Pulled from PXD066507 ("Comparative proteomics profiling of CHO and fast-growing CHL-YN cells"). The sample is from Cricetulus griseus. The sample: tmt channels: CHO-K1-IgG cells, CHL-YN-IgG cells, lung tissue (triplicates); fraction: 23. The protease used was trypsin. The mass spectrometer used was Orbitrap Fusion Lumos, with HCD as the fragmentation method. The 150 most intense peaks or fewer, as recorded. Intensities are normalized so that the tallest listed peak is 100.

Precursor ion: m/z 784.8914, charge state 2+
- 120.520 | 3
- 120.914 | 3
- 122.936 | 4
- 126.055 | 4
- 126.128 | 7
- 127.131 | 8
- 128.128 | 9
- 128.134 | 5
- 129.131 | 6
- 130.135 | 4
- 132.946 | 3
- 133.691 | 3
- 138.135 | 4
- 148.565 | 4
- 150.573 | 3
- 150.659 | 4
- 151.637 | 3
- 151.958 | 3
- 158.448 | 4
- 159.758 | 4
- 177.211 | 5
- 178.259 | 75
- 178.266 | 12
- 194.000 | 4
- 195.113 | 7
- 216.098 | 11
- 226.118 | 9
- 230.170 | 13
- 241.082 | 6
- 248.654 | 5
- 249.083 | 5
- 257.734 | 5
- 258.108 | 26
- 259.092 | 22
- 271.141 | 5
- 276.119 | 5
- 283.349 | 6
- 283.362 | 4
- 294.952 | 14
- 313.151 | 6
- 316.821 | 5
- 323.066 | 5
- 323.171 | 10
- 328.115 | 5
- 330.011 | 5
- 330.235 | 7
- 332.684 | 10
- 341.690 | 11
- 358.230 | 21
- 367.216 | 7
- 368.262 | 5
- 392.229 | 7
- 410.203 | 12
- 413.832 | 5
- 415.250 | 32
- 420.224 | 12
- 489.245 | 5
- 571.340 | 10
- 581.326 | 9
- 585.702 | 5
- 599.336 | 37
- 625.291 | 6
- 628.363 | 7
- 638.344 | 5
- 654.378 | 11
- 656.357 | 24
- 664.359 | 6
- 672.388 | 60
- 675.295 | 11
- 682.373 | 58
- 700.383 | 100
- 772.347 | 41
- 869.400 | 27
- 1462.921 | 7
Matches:
1. (tmt)-QGPSTPPPQSSQE - very high, 99%
Theoretical neutral mass: 1567.7681 Da | Precursor mass error: +0.1 ppm | Share of listed intensity explained: 64% | Cleavages seen: 7 of 12 | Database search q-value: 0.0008 | Order taken from the database: P3-S4, P8-S11, Q12-E13
Peak labels:
reporter: 126.13
reporter: 127.13
reporter: 128.13
reporter: 128.13
reporter: 129.13
reporter: 130.14
internal PP: 195.11
internal QS: 216.10
internal PQ: 226.12
cleaved tag: 230.17
y2-H2O: 258.11
y2-NH3: 259.09
y2: 276.12
internal PQS: 313.15
internal PPQ: 323.17
a1: 330.24
b1: 358.23
internal PPQS: 410.20
b2: 415.25
internal PPPQ: 420.22
a4: 571.34
b4-H2O: 581.33
b4: 599.34
internal PPQSSQ: 625.29
a5: 672.39
y6: 675.30
b5-H2O: 682.37
b5: 700.38
y7: 772.35
y8: 869.40